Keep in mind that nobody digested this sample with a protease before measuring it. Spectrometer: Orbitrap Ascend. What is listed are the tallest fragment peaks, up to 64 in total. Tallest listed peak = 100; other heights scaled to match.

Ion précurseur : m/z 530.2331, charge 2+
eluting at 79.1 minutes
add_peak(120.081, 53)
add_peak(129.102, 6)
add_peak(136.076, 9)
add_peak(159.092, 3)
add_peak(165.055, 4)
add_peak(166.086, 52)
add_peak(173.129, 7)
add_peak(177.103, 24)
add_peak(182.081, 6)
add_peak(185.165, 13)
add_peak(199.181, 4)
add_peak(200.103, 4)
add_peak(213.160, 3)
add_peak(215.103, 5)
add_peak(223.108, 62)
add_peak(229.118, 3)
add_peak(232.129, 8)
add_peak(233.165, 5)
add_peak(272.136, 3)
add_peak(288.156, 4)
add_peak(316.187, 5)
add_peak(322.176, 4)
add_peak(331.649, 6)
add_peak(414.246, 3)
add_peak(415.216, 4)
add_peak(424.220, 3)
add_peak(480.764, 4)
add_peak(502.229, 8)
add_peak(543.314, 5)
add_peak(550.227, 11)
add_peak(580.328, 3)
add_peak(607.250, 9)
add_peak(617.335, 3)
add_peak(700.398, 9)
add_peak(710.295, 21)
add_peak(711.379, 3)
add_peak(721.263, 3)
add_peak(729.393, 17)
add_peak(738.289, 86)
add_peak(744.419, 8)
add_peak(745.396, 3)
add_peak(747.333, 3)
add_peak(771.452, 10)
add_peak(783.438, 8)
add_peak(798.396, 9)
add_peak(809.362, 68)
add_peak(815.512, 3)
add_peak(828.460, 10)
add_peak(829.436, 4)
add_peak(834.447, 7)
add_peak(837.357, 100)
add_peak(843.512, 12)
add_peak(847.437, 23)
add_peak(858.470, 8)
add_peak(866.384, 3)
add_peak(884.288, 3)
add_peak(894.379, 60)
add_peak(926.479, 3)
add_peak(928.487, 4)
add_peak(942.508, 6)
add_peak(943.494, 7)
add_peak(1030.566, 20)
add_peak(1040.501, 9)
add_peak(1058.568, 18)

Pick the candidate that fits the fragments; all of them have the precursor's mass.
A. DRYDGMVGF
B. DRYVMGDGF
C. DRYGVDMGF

(A)
How many b and y ions match? 9 for A, 5 for B and 5 for C.

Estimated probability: 0.99
Fragment ions: [(120.081, "F immonium"), (136.076, "Y immonium"), (166.086, "y1+"), (223.108, "y2+"), (272.136, "b2+"), (322.176, "y3+"), (550.227, "b4+"), (607.250, "b5+"), (710.295, "a6+"), (721.263, "b6-NH3+"), (738.289, "b6+"), (809.362, "a7+"), (837.357, "b7+"), (866.384, "a8+"), (894.379, "b8+")]